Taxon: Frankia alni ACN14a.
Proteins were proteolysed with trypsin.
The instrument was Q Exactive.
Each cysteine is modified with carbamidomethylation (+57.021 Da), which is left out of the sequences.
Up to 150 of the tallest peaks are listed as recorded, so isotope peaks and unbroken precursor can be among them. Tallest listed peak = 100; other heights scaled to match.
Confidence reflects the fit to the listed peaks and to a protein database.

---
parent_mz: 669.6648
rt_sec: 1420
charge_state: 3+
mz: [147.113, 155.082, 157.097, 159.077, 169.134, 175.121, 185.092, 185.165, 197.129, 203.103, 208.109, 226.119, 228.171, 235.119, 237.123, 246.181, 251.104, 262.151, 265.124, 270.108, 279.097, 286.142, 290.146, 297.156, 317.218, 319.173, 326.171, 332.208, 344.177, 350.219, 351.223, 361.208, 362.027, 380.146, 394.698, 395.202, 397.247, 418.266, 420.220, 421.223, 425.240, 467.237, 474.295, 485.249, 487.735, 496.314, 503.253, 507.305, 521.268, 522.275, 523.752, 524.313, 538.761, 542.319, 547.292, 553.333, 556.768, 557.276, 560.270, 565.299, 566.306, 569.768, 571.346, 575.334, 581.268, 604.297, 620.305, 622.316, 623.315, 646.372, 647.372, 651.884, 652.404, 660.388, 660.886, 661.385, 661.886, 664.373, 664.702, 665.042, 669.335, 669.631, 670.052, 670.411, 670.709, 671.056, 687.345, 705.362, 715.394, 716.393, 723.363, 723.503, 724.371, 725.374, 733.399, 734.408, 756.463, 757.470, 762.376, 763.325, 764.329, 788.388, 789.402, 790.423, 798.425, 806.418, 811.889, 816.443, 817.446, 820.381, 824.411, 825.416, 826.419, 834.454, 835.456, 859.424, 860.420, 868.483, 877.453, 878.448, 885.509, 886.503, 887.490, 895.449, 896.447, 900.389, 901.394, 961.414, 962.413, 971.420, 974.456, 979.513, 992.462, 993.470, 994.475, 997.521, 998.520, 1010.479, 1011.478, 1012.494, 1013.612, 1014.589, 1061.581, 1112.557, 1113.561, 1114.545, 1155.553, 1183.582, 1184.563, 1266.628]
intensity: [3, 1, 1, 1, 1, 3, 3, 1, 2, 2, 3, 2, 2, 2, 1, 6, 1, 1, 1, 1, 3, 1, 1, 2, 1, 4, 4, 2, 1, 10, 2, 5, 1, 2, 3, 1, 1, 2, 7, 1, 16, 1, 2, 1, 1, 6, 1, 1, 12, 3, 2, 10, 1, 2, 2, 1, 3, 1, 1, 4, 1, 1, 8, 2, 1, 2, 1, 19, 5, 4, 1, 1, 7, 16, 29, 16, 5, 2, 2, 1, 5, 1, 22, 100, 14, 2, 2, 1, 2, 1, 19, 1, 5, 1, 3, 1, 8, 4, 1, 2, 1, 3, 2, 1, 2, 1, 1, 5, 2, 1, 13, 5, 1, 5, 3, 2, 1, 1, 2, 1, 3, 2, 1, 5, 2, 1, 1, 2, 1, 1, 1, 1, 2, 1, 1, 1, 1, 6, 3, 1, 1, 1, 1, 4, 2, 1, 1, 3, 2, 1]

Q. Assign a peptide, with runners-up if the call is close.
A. LVHPGAASTYDATTTTTGSR [very strong]

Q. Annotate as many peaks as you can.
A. 155.082 is internal PG | 159.077 is internal AS | 175.121 is y1+ | 185.092 is internal TT-H2O | 185.165 is a2+ | 203.103 is internal TT | 235.119 is internal HP | 251.104 is internal YD-CO | 262.151 is y2+ | 279.097 is internal YD | 297.156 is internal PGAA | 319.173 is y3+ | 332.208 is b3-H2O+ | 350.219 is b3+ | 351.223 is b3+ isotope | 380.146 is internal TYD | 420.220 is y4+ | 421.223 is y4+ isotope | 503.253 is y5-H2O+ | 521.268 is y5+ | 522.275 is y5+ isotope | 556.768 is b11++ | 575.334 is b6+ | 604.297 is y6-H2O+ | 622.316 is y6+ | 623.315 is y6+ isotope | 646.372 is b7+ | 647.372 is b7+ isotope | 705.362 is y7-H2O+ | 715.394 is b8-H2O+ | 716.393 is b8-H2O+ isotope | 723.363 is y7+ | 724.371 is y7+ isotope | 725.374 is y7+ 2nd isotope | 733.399 is b8+ | 734.408 is b8+ isotope | 816.443 is b9-H2O+ | 817.446 is b9-H2O+ isotope | 820.381 is y17-H2O++ | 824.411 is y8+ | 825.416 is y8+ isotope | 826.419 is y8+ 2nd isotope | 834.454 is b9+ | 835.456 is b9+ isotope | 895.449 is y9+ | 896.447 is y9+ isotope | 979.513 is b10-H2O+ | 992.462 is y10-H2O+ | 993.470 is y10-H2O+ isotope | 997.521 is b10+ | 998.520 is b10+ isotope | 1010.479 is y10+ | 1011.478 is y10+ isotope | 1183.582 is b12+ | 1266.628 is b13-H2O+
Probable second peptide in the scan: QPVKEPLQTGIK/2 at m/z 669.39, with 147.113 is y1+ | 226.119 is b2+ | 317.218 is y3+ | 418.266 is y4+ | 756.463 is y7+ | 885.509 is y8+